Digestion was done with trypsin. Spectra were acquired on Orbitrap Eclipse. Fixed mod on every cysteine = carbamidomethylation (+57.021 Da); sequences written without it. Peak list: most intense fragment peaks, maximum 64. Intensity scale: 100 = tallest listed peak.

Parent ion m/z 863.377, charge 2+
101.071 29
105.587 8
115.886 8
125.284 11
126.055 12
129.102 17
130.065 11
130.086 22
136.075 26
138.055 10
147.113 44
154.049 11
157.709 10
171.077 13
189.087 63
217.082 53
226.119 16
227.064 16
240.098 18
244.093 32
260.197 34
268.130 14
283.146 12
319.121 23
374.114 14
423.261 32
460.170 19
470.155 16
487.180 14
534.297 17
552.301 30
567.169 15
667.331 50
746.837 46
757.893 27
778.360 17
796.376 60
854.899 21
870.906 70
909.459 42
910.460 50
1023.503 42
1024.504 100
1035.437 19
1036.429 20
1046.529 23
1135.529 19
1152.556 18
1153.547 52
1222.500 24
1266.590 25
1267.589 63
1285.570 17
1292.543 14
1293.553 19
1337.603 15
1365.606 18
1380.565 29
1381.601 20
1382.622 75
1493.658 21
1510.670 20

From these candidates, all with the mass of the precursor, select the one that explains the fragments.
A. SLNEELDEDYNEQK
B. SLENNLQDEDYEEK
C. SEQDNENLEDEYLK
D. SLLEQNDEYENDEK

Best fit: C

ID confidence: near certain, 99%
Fragment matches:
m/z 189.087: a2
m/z 796.376: y6
m/z 217.082: b2
m/z 667.331: y5
m/z 746.837: y12-NH3++
m/z 147.113: y1
m/z 909.459: y7
m/z 1023.503: y8
m/z 260.197: y2
m/z 423.261: y3
m/z 552.301: y4
m/z 101.071: Q immonium
m/z 136.075: Y immonium
m/z 1266.590: y10
m/z 130.086: y1-NH3
m/z 1381.601: y11
m/z 460.170: b4
m/z 1135.529: y9-NH3
m/z 1152.556: y9
m/z 129.102: y1-H2O
m/z 778.360: y6-H2O
m/z 534.297: y4-H2O
m/z 487.180: int(EQDN)